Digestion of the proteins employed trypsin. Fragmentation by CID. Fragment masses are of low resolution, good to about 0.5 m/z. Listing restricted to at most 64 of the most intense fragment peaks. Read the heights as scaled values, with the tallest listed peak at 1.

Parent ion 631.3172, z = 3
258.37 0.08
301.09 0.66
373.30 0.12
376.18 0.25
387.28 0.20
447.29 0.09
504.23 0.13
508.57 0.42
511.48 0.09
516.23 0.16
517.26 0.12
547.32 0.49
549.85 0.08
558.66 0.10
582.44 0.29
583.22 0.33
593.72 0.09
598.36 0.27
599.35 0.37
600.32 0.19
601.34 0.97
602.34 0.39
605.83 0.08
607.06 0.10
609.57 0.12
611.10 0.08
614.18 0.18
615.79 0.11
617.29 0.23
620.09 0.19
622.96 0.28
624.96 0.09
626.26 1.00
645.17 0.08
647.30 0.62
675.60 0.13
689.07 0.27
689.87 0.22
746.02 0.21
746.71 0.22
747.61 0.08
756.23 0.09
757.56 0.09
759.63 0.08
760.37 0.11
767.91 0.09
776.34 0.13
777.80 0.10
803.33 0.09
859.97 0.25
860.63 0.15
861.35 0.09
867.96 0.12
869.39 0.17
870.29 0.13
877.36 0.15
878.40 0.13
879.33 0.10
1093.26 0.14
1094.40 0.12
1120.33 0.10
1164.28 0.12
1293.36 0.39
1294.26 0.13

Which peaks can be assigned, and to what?
516.23	y4
645.17	y5
776.34	y6
877.36	y7
504.23	y8²⁺
624.96	y10²⁺
258.37	b2²⁺
387.28	b4²⁺
508.57	b6²⁺
558.66	b7²⁺
689.07	b9²⁺
746.02	b10²⁺
626.26	b3-H2O
869.39	b5-NH3
549.85	b7-H2O²⁺

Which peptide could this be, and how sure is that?
(+229.16)-EREEIETMENLNR
Reliability: 0.98
Not ruled out: nothing close

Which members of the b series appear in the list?
b2, b4, b6, b7, b9 and b10.